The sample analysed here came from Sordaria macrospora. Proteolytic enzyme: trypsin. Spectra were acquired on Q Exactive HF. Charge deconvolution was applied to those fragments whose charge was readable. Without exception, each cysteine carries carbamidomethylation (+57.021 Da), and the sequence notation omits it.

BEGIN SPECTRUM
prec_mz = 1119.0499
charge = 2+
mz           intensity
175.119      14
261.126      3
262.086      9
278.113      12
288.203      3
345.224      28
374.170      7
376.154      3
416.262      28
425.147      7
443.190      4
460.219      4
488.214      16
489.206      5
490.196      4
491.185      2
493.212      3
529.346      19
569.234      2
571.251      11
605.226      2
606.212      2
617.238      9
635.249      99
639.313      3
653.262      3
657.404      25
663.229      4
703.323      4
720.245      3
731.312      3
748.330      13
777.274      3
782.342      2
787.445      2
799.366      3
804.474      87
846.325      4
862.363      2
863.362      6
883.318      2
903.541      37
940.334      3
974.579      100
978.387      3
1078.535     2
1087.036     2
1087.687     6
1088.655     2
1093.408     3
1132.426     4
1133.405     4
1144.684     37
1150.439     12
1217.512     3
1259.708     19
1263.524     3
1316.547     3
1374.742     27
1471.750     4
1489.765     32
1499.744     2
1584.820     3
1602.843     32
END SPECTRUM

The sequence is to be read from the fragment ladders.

Precursor m/z 1119.0499, charge 2+, neutral mass 2236.085 Da.

y series, C-terminal residue first, counted from water plus a proton (19.018):
y1 175.119: +156.101 = R
y2 288.203: +113.084 = L/I
y3 345.224: +57.021 = G
y4 416.262: +71.038 = A
y5 529.346: +113.084 = L/I
y6 657.404: +128.058 = Q
y7 804.474: +147.070 = F
y8 903.541: +99.067 = V
y9 974.579: +71.038 = A
y11 1144.684: +170.105 = possibly A + V, or G + L/I
y12 1259.708: +115.024 = D
y13 1374.742: +115.034 = D
y14 1489.765: +115.023 = D
y15 1602.843: +113.078 = L/I
Step from the last y ion to MH+: 634.25 = a stretch that the mass alone does not identify

b ions: N-terminus first, starting mass one proton (1.007):
b? 374.170: +373.163 = a stretch that the mass alone does not identify
b? 488.214: +114.044 = N
b? 635.249: +147.035 = M(+15.99)
b? 748.330: +113.081 = L/I
b? 863.362: +115.032 = D
b? 978.387: +115.025 = D
b? 1093.408: +115.021 = D
b? 1150.439: +57.031 = G
b? 1263.524: +113.085 = L/I

These steps get as far as <373.163>NM(+15.99)LDDDGLAVFQLAGLR, leaving the gaps open. Each L may be isoleucine.

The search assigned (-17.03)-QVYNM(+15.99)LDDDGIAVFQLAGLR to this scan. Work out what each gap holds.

373.163 = (-17.03)-QVY (calculated 373.164)
The whole peptide comes to 2236.083 Da, against 2236.085 measured.

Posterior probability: 99%
Peak annotations: 175.12 y1+, 261.13 internal-M(+15.99)L, 262.09 internal-NM(+15.99), 278.11 internal-YN, 288.20 y2+, 345.22 y3+, 374.17 b3+, 376.15 internal-M(+15.99)LD, 416.26 y4+, 425.15 internal-YNM(+15.99), 460.22 a4+, 488.21 b4+, 490.20 internal-NM(+15.99)LD, 529.35 y5+, 571.25 b5-CH4SO+, 617.24 b5-H2O+, 635.25 b5+, 657.40 y6+, 731.31 b6-NH3+, 748.33 b6+, 787.45 y7-NH3+, 799.37 b7-CH4SO+, 804.47 y7+, 863.36 b7+, 903.54 y8+, 974.58 y9+, 978.39 b8+, 1093.41 b9+, 1132.43 b10-H2O+, 1133.41 b10-NH3+, 1144.68 y11+, 1150.44 b10+, 1259.71 y12+, 1263.52 b11+, 1316.55 b12-H2O+, 1374.74 y13+, 1471.75 y14-H2O+, 1489.77 y14+, 1602.84 y15+